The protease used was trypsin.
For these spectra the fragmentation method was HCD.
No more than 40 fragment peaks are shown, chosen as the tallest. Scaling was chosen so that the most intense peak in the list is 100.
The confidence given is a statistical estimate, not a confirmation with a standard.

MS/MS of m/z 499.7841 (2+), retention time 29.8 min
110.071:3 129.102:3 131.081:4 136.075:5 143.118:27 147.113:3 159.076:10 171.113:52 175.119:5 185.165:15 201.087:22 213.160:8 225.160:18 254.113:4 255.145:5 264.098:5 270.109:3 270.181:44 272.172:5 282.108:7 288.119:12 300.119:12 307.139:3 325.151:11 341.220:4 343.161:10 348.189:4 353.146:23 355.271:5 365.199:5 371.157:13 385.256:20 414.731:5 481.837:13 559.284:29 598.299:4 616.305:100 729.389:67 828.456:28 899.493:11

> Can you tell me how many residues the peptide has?
The peptide is 11 residues long.

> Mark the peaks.
mz,ion
616.305,y(7)
729.389,y(8)
171.113,b(2)
270.181,b(3)
559.284,y(6)
828.456,y(9)
143.118,a(2)
185.165,internal-VL-28
899.493,y(10)
213.160,internal-VL
365.199,y(8)(2+)
414.731,y(9)(2+)
348.189,y(4)
341.220,internal-AVLG
598.299,y(7)-18
147.113,y(1)
129.102,y(1)-18

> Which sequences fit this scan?
VAVLGPNGSGK (almost certain)

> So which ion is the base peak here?
Peak at m/z 616.305, assigned y(7): the last 7 residues (GPNGSGK), charge 1+.

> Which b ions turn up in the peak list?
b2 and b3.

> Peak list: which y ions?
y1, y4, y6, y7, y8, y9 and y10.

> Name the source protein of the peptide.
Elongation factor 3 (Rt10032_c08g3424, A0A511KGA9, Rhodotorula toruloides), residues 731 to 741; number of other genes with the same peptide: 2.